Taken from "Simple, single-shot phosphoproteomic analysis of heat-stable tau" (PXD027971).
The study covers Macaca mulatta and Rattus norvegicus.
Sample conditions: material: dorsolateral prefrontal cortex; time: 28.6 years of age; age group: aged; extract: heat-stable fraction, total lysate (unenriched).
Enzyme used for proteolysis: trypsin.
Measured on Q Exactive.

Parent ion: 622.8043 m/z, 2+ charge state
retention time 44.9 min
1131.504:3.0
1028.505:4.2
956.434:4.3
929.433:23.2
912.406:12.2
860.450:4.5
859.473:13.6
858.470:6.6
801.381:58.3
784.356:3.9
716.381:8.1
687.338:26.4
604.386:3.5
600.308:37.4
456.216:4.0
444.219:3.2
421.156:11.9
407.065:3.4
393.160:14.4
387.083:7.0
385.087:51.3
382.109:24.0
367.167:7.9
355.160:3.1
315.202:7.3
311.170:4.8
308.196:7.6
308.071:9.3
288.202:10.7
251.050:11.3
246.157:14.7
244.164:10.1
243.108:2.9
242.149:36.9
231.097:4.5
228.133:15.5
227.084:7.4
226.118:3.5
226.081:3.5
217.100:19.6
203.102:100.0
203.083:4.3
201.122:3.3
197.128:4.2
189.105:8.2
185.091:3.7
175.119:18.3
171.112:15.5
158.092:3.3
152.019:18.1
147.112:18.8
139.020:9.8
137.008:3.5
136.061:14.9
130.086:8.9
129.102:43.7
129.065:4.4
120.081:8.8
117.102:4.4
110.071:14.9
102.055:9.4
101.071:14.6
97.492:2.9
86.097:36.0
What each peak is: 175.119 = y1+, 246.157 = y2+, 600.308 = y5+, 687.338 = y6+, 801.381 = y7+, 929.433 = y8+, 1028.505 = y9+, 1131.504 = y10+, 217.100 = b2+, 444.219 = b4+, 158.092 = y1-NH3+, 784.356 = y7-NH3+, 912.406 = y8-NH3+, 456.216 = y8-H2O++, 189.105 = a2+, 355.160 = int(PQE), 86.097 = imm. L/I, 101.071 = imm. Q, 102.055 = imm. E
Candidate: LCVQNSPQEAR (0.99)
Formula: C50H85N17O18S | Calculated mass: 1243.5979 Da | Error: -3.1 ppm | Bond coverage: 8 of 10 | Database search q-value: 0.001 | Precursor neutral mass: 1243.594 Da | Order not shown by the fragments: P7-E9